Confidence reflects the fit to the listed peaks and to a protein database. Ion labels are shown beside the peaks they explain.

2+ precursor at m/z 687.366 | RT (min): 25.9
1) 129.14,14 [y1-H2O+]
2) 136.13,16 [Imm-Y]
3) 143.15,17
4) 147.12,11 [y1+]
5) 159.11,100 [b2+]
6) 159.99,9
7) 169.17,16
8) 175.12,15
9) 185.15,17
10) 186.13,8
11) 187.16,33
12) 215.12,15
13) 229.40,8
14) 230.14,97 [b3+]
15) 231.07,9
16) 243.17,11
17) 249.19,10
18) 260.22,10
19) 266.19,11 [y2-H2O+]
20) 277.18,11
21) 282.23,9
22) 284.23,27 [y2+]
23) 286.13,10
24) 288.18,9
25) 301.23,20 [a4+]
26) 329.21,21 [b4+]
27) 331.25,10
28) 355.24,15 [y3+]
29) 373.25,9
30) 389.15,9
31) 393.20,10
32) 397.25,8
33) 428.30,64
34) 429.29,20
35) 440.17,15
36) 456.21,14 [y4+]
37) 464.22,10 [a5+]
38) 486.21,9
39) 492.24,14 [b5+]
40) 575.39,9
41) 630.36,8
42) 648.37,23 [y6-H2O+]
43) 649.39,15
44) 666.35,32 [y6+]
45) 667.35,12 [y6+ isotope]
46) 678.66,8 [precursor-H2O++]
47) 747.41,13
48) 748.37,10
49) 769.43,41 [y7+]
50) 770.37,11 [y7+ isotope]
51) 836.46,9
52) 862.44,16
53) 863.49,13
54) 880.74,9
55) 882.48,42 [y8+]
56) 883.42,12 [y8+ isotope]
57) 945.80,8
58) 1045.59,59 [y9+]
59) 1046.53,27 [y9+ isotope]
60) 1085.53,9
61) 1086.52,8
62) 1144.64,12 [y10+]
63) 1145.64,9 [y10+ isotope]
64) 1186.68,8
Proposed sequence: TGAVYLCPLTAHK
P(correct): 99%
Modified residues: none
Intensity explained: 56%
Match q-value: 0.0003
Source protein: Integrin alpha-3 (Itga3, Q62470)
Neutral mass: 1372.717 Da

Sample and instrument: The origin of the sample is Mus musculus. Conditions of this sample: material: pancreatic cancer cells; genotype: wild type (parental); extract: cell surface biotinylation enrichment. Protein cleavage by trypsin. Spectra were recorded on Orbitrap Fusion Lumos using HCD fragmentation. Fragments were measured at unit resolution, so match them within 0.5 m/z.